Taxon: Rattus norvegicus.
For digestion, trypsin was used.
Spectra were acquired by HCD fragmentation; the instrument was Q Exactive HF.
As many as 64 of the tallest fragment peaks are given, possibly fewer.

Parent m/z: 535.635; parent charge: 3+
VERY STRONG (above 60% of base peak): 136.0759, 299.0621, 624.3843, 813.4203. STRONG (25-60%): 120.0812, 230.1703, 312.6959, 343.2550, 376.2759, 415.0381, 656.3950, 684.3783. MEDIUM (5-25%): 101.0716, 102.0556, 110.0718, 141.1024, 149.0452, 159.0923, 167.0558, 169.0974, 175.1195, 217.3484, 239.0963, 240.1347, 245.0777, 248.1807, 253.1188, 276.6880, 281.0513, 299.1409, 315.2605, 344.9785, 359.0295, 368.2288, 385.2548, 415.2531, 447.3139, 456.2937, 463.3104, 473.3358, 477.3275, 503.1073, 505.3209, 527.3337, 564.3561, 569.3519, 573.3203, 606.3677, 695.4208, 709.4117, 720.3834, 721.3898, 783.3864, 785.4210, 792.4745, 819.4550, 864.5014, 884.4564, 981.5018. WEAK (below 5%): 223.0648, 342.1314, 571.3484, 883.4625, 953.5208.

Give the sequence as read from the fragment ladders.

The precursor is at m/z 535.635, its charge is 3+, and its neutral mass is 1603.883 Da.

y series, reading in from the C-terminus, initial value water plus a proton (19.018):
y1 175.1195: +156.1017 = R
y3 385.2548: +210.1353 = possibly L/I + P (order not shown)
y4 456.2937: +71.0389 = A
y5 527.3337: +71.0400 = A
y6 624.3843: +97.0506 = P
y7 695.4208: +71.0365 = A
y8 792.4745: +97.0537 = P
Mass difference, last y ion to MH+: 812.42 = a gap, left open

b series (read from the N-terminus; start 1.007, a proton):
b1 343.2550: +342.2477 = L/I with the terminal +229.16
b3 569.3519: +226.0969 = possibly E + P (order not shown)
b4 684.3783: +115.0264 = D
b5 813.4203: +129.0420 = E

So far the sequence reads (tmt)-L[226.0969]DEPAPAA[210.1353]R, with masses in place of the unread parts. L stands for leucine or isoleucine, which have the same mass.

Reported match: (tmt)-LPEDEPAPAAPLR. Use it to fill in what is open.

226.0969 Da is PE, whose residues add up to 226.095.
210.1353 Da is PL, whose residues add up to 210.137.
Its calculated mass is 1603.877 Da, and the precursor gives 1603.883.

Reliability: 99%
Marked peaks:
ion	m/z
y6	624.38
b5	813.42
b4	684.38
y6^2	312.70
b1	343.26
whole tag	230.17
y5	527.33
Imm-E	102.06
y4	456.29
y8	792.47
b3	569.35
y3	385.25
y1	175.12
a5	785.42
y3-NH3	368.23
y7	695.42
APA internal	240.13
a1	315.26
PED internal	342.13